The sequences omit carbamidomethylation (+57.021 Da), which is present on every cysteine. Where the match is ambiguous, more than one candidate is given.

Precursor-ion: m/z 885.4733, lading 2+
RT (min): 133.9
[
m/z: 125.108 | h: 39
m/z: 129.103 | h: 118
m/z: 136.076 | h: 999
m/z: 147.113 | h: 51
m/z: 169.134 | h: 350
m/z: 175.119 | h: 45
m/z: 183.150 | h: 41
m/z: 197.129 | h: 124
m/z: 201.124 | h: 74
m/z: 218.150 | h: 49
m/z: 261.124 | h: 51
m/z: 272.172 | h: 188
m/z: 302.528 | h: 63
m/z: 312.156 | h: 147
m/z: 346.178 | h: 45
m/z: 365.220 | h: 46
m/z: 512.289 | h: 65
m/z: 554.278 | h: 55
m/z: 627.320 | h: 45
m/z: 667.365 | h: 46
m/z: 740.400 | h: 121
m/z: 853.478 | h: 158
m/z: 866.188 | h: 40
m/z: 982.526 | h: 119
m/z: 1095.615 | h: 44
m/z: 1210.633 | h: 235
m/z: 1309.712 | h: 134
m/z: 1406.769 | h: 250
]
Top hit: LSYPVDLEILDFFAK 0.99
Modifications: none
Theoretical neutral mass: 1768.9287 Da
Precursor error: +1.9 ppm
Backbone bonds with an ion: 13 of 14
Measured neutral mass: 1768.932 Da
Annotated peaks: [(129.103, "y1-H2O"), (136.076, "imm Y"), (147.113, "y1"), (169.134, "internal PV-CO"), (197.129, "internal PV"), (201.124, "b2"), (218.150, "y2"), (261.124, "internal YP"), (312.156, "internal PVD"), (346.178, "b3-H2O"), (365.220, "y3"), (512.289, "y4"), (627.320, "y5"), (667.365, "internal PVDLEI"), (740.400, "y6"), (853.478, "y7"), (982.526, "y8"), (1095.615, "y9"), (1210.633, "y10"), (1309.712, "y11"), (1406.769, "y12")]

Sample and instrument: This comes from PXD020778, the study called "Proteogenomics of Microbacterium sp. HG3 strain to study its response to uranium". Organism of origin: Microbacterium sp. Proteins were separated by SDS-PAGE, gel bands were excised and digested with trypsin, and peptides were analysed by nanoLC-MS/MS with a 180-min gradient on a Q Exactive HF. Recorded for this sample: strain: HG3. For digestion, trypsin was used. Analysis was carried out on Q Exactive HF.